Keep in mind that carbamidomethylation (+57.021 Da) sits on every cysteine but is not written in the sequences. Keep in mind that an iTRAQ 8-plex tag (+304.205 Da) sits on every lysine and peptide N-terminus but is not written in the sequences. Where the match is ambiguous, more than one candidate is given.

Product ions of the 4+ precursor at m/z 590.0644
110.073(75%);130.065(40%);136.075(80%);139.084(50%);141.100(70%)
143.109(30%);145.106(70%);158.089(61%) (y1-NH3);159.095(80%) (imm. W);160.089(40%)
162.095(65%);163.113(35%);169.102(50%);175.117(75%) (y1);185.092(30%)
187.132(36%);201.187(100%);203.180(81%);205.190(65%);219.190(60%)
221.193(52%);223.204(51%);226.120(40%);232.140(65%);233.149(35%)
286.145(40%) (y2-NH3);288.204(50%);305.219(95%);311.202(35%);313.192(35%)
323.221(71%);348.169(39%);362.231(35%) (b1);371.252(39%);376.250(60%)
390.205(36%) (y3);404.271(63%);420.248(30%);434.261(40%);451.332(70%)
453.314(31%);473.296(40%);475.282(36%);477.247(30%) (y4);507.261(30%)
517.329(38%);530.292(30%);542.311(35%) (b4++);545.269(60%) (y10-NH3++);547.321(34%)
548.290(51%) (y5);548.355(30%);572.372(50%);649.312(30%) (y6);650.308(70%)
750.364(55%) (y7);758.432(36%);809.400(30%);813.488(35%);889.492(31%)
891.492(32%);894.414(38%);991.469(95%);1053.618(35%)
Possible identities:
1. GCEKPAGLWTTASSQR | fairly high, 90%
Formula: C87[13C]14H165N29[15N]2O31S
Cleavages seen: 8 of 15
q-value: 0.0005
Protein's organism: Felis catus

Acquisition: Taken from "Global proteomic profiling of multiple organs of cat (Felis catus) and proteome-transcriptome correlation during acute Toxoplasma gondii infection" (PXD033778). The sample derives from Felis catus. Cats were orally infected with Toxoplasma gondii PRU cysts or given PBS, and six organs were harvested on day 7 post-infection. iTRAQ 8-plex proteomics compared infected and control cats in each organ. Sample details: time: 7 days post-infection. The sample was digested using trypsin. Run on TripleTOF 5600.